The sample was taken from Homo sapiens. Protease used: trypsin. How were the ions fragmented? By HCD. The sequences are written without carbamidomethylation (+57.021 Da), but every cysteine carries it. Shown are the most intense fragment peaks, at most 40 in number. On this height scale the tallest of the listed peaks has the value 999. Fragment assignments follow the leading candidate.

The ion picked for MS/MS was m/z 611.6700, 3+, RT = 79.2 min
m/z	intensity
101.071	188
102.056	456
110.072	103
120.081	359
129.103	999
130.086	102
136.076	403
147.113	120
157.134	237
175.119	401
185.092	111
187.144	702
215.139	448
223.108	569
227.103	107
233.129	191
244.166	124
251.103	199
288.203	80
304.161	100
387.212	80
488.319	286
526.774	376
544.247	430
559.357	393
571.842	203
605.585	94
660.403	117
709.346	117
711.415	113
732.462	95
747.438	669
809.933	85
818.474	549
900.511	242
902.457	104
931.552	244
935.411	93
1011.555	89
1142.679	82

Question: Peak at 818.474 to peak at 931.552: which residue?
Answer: Gap: 113.078 | Match: leucine or isoleucine (L/I) | Residue mass: 113.084

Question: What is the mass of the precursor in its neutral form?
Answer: 1831.988 Da, i.e. (m/z − 1.00728) × 3.

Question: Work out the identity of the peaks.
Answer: 101.071 [immonium Q], 102.056 [immonium E], 175.119 [y(1)], 187.144 [a(2)], 215.139 [b(2)], 288.203 [y(2)], 387.212 [b(7)(2+)], 488.319 [y(4)], 559.357 [y(5)], 660.403 [y(6)], 747.438 [y(7)], 818.474 [y(8)], 902.457 [b(8)], 931.552 [y(9)]

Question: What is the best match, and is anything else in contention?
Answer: TLKSQNTELASTASLLR
Match probability: 90%
Could also be: none close